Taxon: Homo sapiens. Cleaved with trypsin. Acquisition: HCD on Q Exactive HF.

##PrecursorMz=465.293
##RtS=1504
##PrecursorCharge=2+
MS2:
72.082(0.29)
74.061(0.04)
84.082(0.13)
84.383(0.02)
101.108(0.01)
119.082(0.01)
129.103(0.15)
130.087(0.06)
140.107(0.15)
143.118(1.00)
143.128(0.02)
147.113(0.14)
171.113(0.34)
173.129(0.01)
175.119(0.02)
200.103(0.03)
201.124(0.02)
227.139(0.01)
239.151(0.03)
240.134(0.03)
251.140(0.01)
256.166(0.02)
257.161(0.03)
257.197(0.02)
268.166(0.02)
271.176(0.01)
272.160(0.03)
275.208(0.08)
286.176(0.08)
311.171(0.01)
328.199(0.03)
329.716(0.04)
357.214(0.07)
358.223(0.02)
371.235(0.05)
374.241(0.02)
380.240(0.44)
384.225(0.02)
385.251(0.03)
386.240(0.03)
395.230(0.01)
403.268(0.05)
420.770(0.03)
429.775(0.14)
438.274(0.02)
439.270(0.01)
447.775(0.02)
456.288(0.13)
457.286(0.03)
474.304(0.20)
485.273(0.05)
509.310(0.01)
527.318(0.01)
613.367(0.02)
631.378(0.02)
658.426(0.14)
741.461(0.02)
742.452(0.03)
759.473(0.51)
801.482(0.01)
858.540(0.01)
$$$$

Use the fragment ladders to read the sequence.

The precursor ion (m/z 465.293, charge 2+) has a neutral mass of 928.571 Da.

y ladder, starting at 19.018 for water plus a proton, read from the C-terminus:
y1 147.113: +128.095 = K
y2 275.208: +128.095 = K
y3 403.268: +128.060 = Q
y4 474.304: +71.036 = A
y? 658.426: +184.122 = a gap consistent with A + L/I
y? 759.473: +101.047 = T
y? 858.540: +99.067 = V
Last y ion to MH+: 71.04 = A

b ions, from the N-terminus, starting at a proton (1.007):
b2 171.113: +170.106 = a gap consistent with A + V, or G + L/I
b3 272.160: +101.047 = T
b5 527.318: +255.158 = a gap consistent with R + V
From the last b ion to the whole peptide (MH+, less water): 384.25 = a gap of unknown composition

Putting the steps together: AVT[gap 184.122]AQKK. This is not a full sequence.

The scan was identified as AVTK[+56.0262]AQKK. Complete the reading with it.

The gap of 184.122 is K[+56.0262], calculated 184.121.
Peptide mass: 928.571 Da (calculated).

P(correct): 0.90
What each peak is: 147.113 [y1], 275.208 [y2], 403.268 [y3], 474.304 [y4], 658.426 [y5], 329.716 [y5^2+], 759.473 [y6], 380.240 [y6^2+], 858.540 [y7], 429.775 [y7^2+], 171.113 [b2], 272.160 [b3], 527.318 [b5], 129.103 [y1-H2O], 130.087 [y1-NH3], 257.197 [y2-H2O], 386.240 [y3-NH3], 741.461 [y6-H2O], 742.452 [y6-NH3], 371.235 [y6-H2O^2+], 420.770 [y7-H2O^2+], 438.274 [b4-H2O], 509.310 [b5-H2O], 143.118 [a2], 173.129 [int. VT-CO], 200.103 [int. AQ], 201.124 [int. VT], 256.166 [int. K[+56.0262]A], 257.161 [int. QK], 268.166 [int. TK[+56.0262]-H2O], 286.176 [int. TK[+56.0262]], 328.199 [int. AQK], 357.214 [int. TK[+56.0262]A], 384.225 [int. K[+56.0262]AQ], 485.273 [int. TK[+56.0262]AQ], 72.082 [imm(V)], 74.061 [imm(T)], 84.082 [imm(K-NH3)], 101.108 [imm(K)]